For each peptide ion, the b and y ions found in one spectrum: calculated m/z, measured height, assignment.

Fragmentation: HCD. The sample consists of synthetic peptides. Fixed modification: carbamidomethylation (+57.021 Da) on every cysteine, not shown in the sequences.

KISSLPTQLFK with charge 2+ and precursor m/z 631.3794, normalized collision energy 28
peak 147.113 7 "y1"
peak 242.186 12 "b2"
peak 294.181 13 "y2"
peak 329.218 4 "b3"
peak 407.265 5 "y3"
peak 416.250 2 "b4"
peak 428.250 1 "b8^2"
peak 484.792 2 "b9^2"
peak 529.334 13 "b5"
peak 535.324 2 "y4"
peak 636.372 2 "y5"
peak 733.424 58 "y6"
peak 846.508 8 "y7"
peak 855.493 6 "b8"
peak 933.540 13 "y8"
peak 968.578 11 "b9"
peak 1020.572 100 "y9"
peak 1115.646 6 "b10"
peak 1133.656 29 "y10"

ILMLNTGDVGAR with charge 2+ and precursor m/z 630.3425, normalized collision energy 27
peak 175.119 3 "y1"
peak 227.175 100 "b2"
peak 246.156 1 "y2"
peak 303.178 8 "y3"
peak 358.216 45 "b3"
peak 395.196 2 "y8^2"
peak 402.246 17 "y4"
peak 451.738 4 "y9^2"
peak 471.300 5 "b4"
peak 517.258 20 "y10^2"
peak 573.800 7 "y11^2"
peak 574.294 31 "y6"
peak 585.343 3 "b5"
peak 675.342 30 "y7"
peak 686.391 1 "b6"
peak 789.385 79 "y8"
peak 902.469 53 "y9"
peak 1033.510 68 "y10"
peak 1146.594 6 "y11"

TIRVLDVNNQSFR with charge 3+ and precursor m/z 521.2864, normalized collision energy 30
peak 175.119 12 "y1"
peak 215.139 5 "b2"
peak 322.187 14 "y2"
peak 349.713 11 "b6^2"
peak 371.240 7 "b3"
peak 399.248 1 "b7^2"
peak 409.219 43 "y3"
peak 470.309 11 "b4"
peak 513.291 5 "b9^2"
peak 537.278 25 "y4"
peak 577.320 1 "b10^2"
peak 583.393 13 "b5"
peak 651.321 33 "y5"
peak 674.360 6 "y11^2"
peak 698.420 100 "b6"
peak 765.364 25 "y6"
peak 797.488 28 "b7"
peak 864.432 1 "y7"
peak 911.531 18 "b8"
peak 979.459 2 "y8"
peak 1025.574 3 "b9"

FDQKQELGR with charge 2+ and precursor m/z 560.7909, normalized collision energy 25
peak 175.119 4 "y1"
peak 232.140 13 "y2"
peak 263.103 10 "b2"
peak 345.224 15 "y3"
peak 365.714 5 "y6^2"
peak 391.161 16 "b3"
peak 429.743 100 "y7^2"
peak 474.267 20 "y4"
peak 487.257 36 "y8^2"
peak 519.256 6 "b4"
peak 602.326 52 "y5"
peak 647.315 6 "b5"
peak 730.421 23 "y6"
peak 776.357 6 "b6"
peak 858.479 7 "y7"
peak 889.441 4 "b7"
peak 946.463 1 "b8"
peak 973.506 2 "y8"

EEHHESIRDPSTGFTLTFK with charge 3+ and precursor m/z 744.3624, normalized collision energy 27
peak 147.113 30 "y1"
peak 294.181 36 "y2"
peak 395.229 18 "y3"
peak 396.151 39 "b3"
peak 533.210 14 "b4"
peak 549.795 9 "y10^2"
peak 567.252 45 "b9^2"
peak 659.295 6 "b11^2"
peak 662.253 14 "b5"
peak 685.359 14 "y12^2"
peak 785.417 33 "y14^2"
peak 811.863 21 "b14^2"
peak 813.451 12 "y7"
peak 849.938 80 "y15^2"
peak 862.387 23 "b15^2"
peak 918.468 100 "y16^2"
peak 969.453 21 "b17^2"
peak 986.997 15 "y17^2"
peak 1001.530 9 "y9"
peak 1042.987 14 "b18^2"
peak 1098.583 39 "y10"

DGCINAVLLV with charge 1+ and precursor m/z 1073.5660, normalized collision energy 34
peak 231.170 5 "y2"
peak 333.086 76 "b3"
peak 344.254 5 "y3"
peak 446.170 39 "b4"
peak 560.213 15 "b5"
peak 631.250 100 "b6"
peak 730.319 72 "b7"
peak 843.403 30 "b8"
peak 956.487 7 "b9"

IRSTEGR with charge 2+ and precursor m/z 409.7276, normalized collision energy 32
peak 175.119 78 "y1"
peak 232.140 84 "y2"
peak 270.192 14 "b2"
peak 353.186 22 "y6^2"
peak 357.224 4 "b3"
peak 361.183 6 "y3"
peak 458.272 8 "b4"
peak 462.231 13 "y4"
peak 549.263 100 "y5"
peak 587.315 53 "b5"
peak 644.336 23 "b6"

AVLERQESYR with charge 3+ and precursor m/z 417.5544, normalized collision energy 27
peak 171.113 6 "b2"
peak 175.119 2 "y1"
peak 419.712 4 "y6^2"
peak 425.214 2 "y3"
peak 484.233 13 "y7^2"
peak 540.775 100 "y8^2"
peak 590.309 7 "y9^2"

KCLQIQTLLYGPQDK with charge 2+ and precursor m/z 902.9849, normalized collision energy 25
peak 487.251 50 "y4"
peak 544.273 100 "y5"
peak 643.360 50 "b5"
peak 707.336 75 "y6"
peak 820.420 50 "y7"
peak 985.550 25 "b8"
peak 1034.552 25 "y9"
peak 1098.634 25 "b9"
peak 1162.610 50 "y10"
peak 1261.697 50 "b10"
peak 1275.694 25 "y11"